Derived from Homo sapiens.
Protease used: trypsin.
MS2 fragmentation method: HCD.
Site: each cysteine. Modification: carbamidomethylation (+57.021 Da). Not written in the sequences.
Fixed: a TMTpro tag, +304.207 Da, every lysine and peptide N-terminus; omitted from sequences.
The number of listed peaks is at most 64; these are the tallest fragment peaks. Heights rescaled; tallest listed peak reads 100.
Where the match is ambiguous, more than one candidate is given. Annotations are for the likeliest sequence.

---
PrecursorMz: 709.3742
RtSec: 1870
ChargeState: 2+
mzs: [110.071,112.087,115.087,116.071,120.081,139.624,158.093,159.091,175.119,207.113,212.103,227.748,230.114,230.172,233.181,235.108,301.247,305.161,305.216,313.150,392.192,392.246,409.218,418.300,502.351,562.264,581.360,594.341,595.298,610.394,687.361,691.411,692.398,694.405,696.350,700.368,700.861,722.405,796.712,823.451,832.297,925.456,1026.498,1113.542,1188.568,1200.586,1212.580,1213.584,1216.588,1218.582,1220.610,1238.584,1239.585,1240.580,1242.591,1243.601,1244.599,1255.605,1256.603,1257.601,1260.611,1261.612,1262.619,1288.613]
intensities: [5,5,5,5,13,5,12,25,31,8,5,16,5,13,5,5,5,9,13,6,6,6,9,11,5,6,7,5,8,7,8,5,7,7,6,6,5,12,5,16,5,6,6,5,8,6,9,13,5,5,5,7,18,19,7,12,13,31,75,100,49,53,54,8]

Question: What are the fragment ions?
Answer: 175.119: y1, 409.218: y3, 595.298: y4, 696.350: y5, 925.456: y7, 1026.498: y8, 392.246: b1, 594.341: b3, 722.405: b4, 823.451: b5, 158.093: y1-17, 305.161: y2-17, 392.192: y3-17, 694.405: a4, 700.368: prec-18^2+, 700.861: prec-17^2+, 112.087: imm(R-17), 120.081: imm(F), 159.091: imm(W), 305.216: tag ion

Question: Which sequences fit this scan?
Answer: STTQTWSFR
Estimated confidence: high

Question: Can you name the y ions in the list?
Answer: y1, y3, y4, y5, y7 and y8.

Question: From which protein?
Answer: Intermembrane lipid transfer protein VPS13D (VPS13D, Q5THJ4), residues 3708 to 3716.

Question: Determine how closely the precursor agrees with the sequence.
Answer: m/z (calc) = 709.3734; error = +1.1 ppm.